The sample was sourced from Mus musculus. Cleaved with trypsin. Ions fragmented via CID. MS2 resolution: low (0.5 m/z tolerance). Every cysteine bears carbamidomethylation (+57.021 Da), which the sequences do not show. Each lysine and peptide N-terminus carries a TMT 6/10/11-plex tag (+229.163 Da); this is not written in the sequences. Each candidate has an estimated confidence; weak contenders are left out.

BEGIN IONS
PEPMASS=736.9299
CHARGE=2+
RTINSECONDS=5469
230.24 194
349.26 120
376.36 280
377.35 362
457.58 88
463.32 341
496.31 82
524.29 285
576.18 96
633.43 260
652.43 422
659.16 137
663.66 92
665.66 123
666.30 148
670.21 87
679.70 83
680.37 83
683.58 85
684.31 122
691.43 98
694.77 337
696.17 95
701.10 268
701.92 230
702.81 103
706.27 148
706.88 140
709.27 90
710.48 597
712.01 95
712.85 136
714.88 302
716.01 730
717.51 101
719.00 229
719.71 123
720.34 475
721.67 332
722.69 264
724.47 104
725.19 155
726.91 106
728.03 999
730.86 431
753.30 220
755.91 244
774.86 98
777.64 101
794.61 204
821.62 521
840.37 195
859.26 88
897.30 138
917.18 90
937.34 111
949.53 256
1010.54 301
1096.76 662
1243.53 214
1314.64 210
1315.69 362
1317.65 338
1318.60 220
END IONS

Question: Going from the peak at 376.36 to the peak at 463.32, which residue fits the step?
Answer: The gap amounts to 86.96; the matching residue is serine (S) at residue mass 87.03.

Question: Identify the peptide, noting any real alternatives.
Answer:
1. FFQTSGLSK, probability 0.99

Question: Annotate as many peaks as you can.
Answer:
a1: 349.26
y1: 376.36
b1: 377.35
y2: 463.32
a2: 496.31
b2: 524.29
y3: 576.18
y4: 633.43
b3: 652.43
y5: 720.34
prec-H2O^2: 728.03
b4: 753.30
y6: 821.62
b5: 840.37
b6: 897.30
y7: 949.53
b7: 1010.54
y8: 1096.76

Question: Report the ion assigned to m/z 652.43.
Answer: m/z 652.43 is labelled b3, which refers to the first 3 residues (FFQ), charge 1+.

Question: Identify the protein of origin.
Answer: Oncomodulin (Ocm, P51879), residues 30 to 38.

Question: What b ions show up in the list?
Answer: b1, b2, b3, b4, b5, b6 and b7.

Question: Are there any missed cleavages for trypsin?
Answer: The peptide contains none.